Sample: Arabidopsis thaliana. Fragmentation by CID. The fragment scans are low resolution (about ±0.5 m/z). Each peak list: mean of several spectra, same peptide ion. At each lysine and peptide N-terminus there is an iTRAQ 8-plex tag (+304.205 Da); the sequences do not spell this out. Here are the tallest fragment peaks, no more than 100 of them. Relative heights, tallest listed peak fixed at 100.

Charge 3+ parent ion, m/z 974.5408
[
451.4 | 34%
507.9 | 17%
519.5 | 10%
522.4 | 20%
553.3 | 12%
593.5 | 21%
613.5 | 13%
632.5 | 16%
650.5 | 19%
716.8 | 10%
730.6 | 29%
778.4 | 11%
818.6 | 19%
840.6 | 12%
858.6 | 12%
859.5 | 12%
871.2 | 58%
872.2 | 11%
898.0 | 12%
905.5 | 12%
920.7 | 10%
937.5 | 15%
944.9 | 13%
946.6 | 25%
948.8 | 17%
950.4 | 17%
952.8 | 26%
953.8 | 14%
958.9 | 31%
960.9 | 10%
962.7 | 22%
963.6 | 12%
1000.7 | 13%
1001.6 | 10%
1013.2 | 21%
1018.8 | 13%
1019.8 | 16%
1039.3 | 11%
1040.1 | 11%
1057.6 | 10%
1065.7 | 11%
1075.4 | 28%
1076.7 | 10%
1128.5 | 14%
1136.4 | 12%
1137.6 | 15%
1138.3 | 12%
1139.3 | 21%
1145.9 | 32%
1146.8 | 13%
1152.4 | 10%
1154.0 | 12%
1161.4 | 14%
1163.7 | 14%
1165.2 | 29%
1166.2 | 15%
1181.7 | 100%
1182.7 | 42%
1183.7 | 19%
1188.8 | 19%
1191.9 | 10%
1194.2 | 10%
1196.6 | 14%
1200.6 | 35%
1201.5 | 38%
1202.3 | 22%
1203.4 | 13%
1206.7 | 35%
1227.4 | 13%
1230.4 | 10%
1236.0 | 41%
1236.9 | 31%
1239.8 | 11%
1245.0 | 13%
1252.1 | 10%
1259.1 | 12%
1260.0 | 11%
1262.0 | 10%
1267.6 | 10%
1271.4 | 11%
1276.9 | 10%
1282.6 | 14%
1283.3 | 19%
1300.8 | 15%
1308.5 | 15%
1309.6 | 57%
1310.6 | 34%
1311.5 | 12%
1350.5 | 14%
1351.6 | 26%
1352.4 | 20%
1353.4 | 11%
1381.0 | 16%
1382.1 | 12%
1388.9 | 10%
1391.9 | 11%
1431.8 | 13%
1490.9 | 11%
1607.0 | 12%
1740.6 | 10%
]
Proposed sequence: TLLGESLYPLVDQIESEHAAK, 0.99
Calculated monoisotopic mass: 2920.6007 Da
Explained intensity: 36%
Backbone bonds with an ion: 14 of 20
From protein: Polyadenylate-binding protein 4 (PAB4, O22173)
Taxon: Arabidopsis thaliana
Order taken from the database: T1-L2, G4-E5, S6-L7, P9-L10, D12-Q13, I14-E15
Matched peaks:
y1 451.4
y2 522.4
y3 593.5
y4 730.6
y5 859.5
y6 946.6
y8 1188.8
y10 1431.8
y10^2 716.8
y13^2 871.2
y14^2 952.8
y18^2 1145.9
b2 519.5
b3 632.5
b5 818.6
b8 1181.7
b10 1391.9
b11 1490.9
b18^2 1165.2
b19^2 1200.6
b20^2 1236.0
y7-18 1057.6
b8-18 1163.7
b13-18^2 858.6
b19-18^2 1191.9
b8 iso1 1182.7